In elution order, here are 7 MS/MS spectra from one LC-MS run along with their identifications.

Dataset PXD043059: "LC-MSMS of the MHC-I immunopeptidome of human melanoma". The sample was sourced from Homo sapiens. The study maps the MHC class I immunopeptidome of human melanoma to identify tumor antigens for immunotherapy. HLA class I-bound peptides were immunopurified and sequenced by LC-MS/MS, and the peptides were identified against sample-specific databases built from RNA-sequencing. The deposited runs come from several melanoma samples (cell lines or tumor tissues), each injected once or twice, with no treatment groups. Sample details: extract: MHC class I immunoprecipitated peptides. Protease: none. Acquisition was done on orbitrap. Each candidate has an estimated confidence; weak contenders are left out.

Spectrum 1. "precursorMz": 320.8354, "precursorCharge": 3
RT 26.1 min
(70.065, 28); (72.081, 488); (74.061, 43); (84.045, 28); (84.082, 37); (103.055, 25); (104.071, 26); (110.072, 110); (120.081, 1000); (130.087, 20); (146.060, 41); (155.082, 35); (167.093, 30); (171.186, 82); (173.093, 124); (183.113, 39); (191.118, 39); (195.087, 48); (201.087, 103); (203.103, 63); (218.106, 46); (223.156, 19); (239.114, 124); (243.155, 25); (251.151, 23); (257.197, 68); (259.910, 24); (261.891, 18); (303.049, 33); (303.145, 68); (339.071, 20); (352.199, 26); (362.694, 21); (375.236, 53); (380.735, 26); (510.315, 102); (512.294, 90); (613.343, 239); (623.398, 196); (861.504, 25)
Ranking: {"FAETHRTV": "probable"}
Calculated monoisotopic mass: 959.4825 Da
Precursor error: +2.0 ppm
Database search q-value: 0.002
Protein's organism: Homo sapiens
Fragment matches: 72.081 (imm V); 74.061 (imm T); 84.045 (imm E-H2O); 110.072 (imm H); 120.081 (imm F); 173.093 (AE-CO internal); 191.118 (a2); 201.087 (AE internal); 239.114 (TH internal); 362.694 (y6-H2O 2+); 375.236 (y3); 512.294 (y4); 613.343 (y5)

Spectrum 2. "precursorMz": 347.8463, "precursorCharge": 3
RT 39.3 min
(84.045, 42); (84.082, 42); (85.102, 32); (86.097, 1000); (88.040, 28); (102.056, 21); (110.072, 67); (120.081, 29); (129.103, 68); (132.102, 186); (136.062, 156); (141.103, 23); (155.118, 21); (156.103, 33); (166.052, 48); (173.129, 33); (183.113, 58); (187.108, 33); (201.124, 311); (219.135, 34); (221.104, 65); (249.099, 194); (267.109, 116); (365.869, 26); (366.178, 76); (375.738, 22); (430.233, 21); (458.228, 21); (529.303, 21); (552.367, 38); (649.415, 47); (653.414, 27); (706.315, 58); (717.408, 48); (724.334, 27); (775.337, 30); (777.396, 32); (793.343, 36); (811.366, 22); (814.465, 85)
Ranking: {"EHVKDDVSI": "secure"}
Calculated monoisotopic mass: 1040.5138 Da
Precursor error: +3.1 ppm
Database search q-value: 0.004
Protein's organism: Homo sapiens
Fragment matches: 84.045 (imm E-H2O); 84.082 (imm K-NH3); 86.097 (imm L/I); 88.040 (imm D); 102.056 (a1); 110.072 (imm H); 132.102 (y1); 187.108 (VS internal); 201.124 (y2-H2O); 219.135 (y2); 249.099 (b2-H2O); 267.109 (b2); 366.178 (b3); 458.228 (VKDD internal); 706.315 (b6-H2O); 724.334 (b6)

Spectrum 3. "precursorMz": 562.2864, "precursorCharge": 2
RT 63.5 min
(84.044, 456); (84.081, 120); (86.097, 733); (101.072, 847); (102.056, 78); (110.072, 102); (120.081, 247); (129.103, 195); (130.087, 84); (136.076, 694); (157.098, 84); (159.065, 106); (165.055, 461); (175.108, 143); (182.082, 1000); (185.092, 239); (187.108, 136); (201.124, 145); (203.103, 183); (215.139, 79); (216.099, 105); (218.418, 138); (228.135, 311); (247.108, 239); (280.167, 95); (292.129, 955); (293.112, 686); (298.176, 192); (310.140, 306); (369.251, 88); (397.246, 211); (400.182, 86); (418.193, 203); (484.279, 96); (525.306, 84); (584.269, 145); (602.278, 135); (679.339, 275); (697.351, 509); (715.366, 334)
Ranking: {"TTQSPSLVQY": "secure"}
Calculated monoisotopic mass: 1122.5557 Da
Precursor error: +2.3 ppm
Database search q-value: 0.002
Protein's organism: Homo sapiens
Fragment matches: 84.044 (imm Q-NH3); 86.097 (imm L/I); 101.072 (imm Q); 136.076 (imm Y); 175.108 (a2); 182.082 (y1); 185.092 (b2-H2O); 201.124 (SL internal); 203.103 (b2); 216.099 (QS internal); 228.135 (VQ internal); 280.167 (PSL-H2O internal); 292.129 (y2-H2O); 293.112 (y2-NH3); 298.176 (PSL internal); 310.140 (y2); 397.246 (PSLV internal); 400.182 (b4-H2O); 418.193 (b4); 525.306 (PSLVQ internal); 584.269 (b6-H2O); 602.278 (b6); 697.351 (b7-H2O); 715.366 (b7)

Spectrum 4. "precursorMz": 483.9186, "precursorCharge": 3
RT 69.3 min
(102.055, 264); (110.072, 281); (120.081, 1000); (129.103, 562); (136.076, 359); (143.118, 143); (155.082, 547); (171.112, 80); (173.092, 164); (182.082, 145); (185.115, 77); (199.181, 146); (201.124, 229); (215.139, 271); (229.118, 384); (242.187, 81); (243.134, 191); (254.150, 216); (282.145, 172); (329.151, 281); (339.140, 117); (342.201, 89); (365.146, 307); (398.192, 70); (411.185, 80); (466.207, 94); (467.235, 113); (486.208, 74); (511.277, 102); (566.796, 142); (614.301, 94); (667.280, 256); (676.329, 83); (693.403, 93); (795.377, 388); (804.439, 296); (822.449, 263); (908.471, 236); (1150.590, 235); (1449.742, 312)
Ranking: {"EAVELLKSNHFY": "secure"}
Calculated monoisotopic mass: 1448.7300 Da
Precursor error: +2.7 ppm
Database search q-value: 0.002
Protein's organism: Homo sapiens
Fragment matches: 102.055 (a1); 110.072 (imm H); 120.081 (imm F); 136.076 (imm Y); 143.118 (AV-CO internal); 171.112 (AV internal); 173.092 (a2); 182.082 (y1); 201.124 (VE-CO internal); 215.139 (EL-CO internal); 229.118 (VE internal); 242.187 (LK internal); 243.134 (EL internal); 282.145 (b3-H2O); 329.151 (y2); 339.140 (SNH internal); 342.201 (VEL internal); 398.192 (y6 2+); 411.185 (b4-H2O); 466.207 (y3); 467.235 (KSNH internal); 486.208 (SNHF internal); 511.277 (y8 2+); 566.796 (y9-H2O 2+); 667.280 (y5); 795.377 (y6); 908.471 (y7); 1150.590 (y9); 1449.742 (p)

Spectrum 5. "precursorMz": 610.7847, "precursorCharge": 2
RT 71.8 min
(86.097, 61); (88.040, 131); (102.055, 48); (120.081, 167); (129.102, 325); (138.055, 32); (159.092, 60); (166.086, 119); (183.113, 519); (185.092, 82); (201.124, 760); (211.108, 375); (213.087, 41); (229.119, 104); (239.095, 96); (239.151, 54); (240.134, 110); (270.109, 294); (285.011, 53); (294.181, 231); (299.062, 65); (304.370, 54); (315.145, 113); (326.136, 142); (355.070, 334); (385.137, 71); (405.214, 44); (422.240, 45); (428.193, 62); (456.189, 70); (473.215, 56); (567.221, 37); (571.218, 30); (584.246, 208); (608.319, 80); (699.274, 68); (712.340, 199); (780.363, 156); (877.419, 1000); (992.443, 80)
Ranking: {"EVDPGDWQKF": "secure"}
Calculated monoisotopic mass: 1219.5510 Da
Precursor error: +3.2 ppm
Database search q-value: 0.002
Protein's organism: Homo sapiens
Fragment matches: 88.040 (imm D); 102.055 (a1); 120.081 (imm F); 159.092 (imm W); 166.086 (y1); 185.092 (DP-CO internal); 201.124 (a2); 211.108 (b2-H2O); 213.087 (DP internal); 229.119 (b2); 270.109 (DPG internal); 294.181 (y2); 315.145 (WQ internal); 326.136 (b3-H2O); 385.137 (DPGD internal); 405.214 (y3-NH3); 422.240 (y3); 456.189 (PGDW internal); 584.246 (PGDWQ internal); 608.319 (y4); 712.340 (PGDWQK internal); 780.363 (y6); 877.419 (y7); 992.443 (y8)

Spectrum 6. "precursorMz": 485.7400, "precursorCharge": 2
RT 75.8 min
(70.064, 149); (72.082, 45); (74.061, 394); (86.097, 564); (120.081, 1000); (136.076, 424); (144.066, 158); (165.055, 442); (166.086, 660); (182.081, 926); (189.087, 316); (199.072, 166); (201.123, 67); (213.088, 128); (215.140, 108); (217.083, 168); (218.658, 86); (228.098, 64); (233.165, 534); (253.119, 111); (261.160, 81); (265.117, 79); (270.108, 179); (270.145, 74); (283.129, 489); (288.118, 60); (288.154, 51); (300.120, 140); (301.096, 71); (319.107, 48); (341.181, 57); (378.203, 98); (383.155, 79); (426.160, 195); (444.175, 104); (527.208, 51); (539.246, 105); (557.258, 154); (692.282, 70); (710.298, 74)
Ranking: {"DTASSILTY": "secure"}
Calculated monoisotopic mass: 969.4655 Da
Precursor error: -0.0 ppm
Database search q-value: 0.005
Protein's organism: Homo sapiens
Fragment matches: 74.061 (imm T); 86.097 (imm L/I); 136.076 (imm Y); 182.081 (y1); 189.087 (a2); 199.072 (b2-H2O); 201.123 (SI internal); 215.140 (LT internal); 217.083 (b2); 265.117 (y2-H2O); 270.108 (b3-H2O); 270.145 (SSI-H2O internal); 283.129 (y2); 288.118 (b3); 288.154 (SSI internal); 378.203 (y3-H2O); 444.175 (b5-H2O); 557.258 (b6-H2O)

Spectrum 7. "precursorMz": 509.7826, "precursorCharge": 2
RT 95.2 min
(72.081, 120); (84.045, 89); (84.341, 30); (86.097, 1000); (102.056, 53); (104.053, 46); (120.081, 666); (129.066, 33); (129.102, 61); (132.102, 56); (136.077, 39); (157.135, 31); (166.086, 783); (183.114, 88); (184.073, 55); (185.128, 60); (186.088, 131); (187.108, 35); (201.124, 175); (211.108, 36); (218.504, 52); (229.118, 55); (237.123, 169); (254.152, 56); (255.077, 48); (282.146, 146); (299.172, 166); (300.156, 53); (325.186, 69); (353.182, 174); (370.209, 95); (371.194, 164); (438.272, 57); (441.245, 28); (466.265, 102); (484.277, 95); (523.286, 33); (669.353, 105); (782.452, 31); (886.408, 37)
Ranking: {"EVAAIGQLAF": "secure"}
Calculated monoisotopic mass: 1017.5495 Da
Precursor error: +1.1 ppm
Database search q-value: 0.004
Protein's organism: Homo sapiens
Fragment matches: 72.081 (imm V); 84.045 (imm E-H2O); 86.097 (imm L/I); 102.056 (a1); 120.081 (imm F); 157.135 (AI-CO internal); 166.086 (y1); 185.128 (AI internal); 186.088 (GQ internal); 201.124 (a2); 211.108 (b2-H2O); 229.118 (b2); 237.123 (y2); 282.146 (b3-H2O); 299.172 (IGQ internal); 300.156 (b3); 353.182 (b4-H2O); 370.209 (AIGQ internal); 371.194 (b4); 466.265 (b5-H2O); 484.277 (b5); 523.286 (b6-H2O); 669.353 (b7)